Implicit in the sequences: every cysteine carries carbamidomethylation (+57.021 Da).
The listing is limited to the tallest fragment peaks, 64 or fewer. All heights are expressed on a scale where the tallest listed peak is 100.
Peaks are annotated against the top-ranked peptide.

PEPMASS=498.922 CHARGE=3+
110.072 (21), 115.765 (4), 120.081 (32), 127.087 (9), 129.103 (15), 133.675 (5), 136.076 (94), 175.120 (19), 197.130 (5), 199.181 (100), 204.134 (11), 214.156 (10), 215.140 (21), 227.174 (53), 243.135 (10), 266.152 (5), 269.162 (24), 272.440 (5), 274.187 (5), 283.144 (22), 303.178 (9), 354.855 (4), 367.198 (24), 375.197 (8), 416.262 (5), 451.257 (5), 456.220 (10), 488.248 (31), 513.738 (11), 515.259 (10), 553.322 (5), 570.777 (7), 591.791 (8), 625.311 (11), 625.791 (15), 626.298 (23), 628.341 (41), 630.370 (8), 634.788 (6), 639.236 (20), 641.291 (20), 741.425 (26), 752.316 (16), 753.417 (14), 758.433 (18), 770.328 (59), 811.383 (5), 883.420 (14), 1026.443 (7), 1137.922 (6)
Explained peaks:
m/z 199.181: a2
m/z 227.174: b2
m/z 626.298: y10-18(2+) 13C
m/z 110.072: imm. H
m/z 175.120: y1
m/z 625.791: y10-18(2+)
m/z 513.738: y8(2+)
m/z 456.220: y7(2+)
m/z 303.178: y2
m/z 1026.443: y8
m/z 634.788: y10(2+)
m/z 553.322: y4
m/z 416.262: y3
Matches:
1. LLELDDDQHLQR - near certain
Modifications: none | Molecular formula: C63H103N19O23 | Calculated mass: 1493.7474 Da | Share of listed intensity explained: 31% | Bonds covered: 7 of 11 | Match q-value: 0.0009

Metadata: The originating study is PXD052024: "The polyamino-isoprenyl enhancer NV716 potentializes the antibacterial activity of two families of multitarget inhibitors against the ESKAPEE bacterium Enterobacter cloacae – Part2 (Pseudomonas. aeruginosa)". Sample source (organism): Pseudomonas aeruginosa BWHPSA046. Sample details: strain: PAO1; material: total cell lysate; extract: streptavidin enrichment of desthiobiotin-clicked proteins. The peptides result from digestion with trypsin. MS used: Q Exactive Plus. Fragment m/z values are singly charged equivalents where a charge could be assigned, and as recorded otherwise.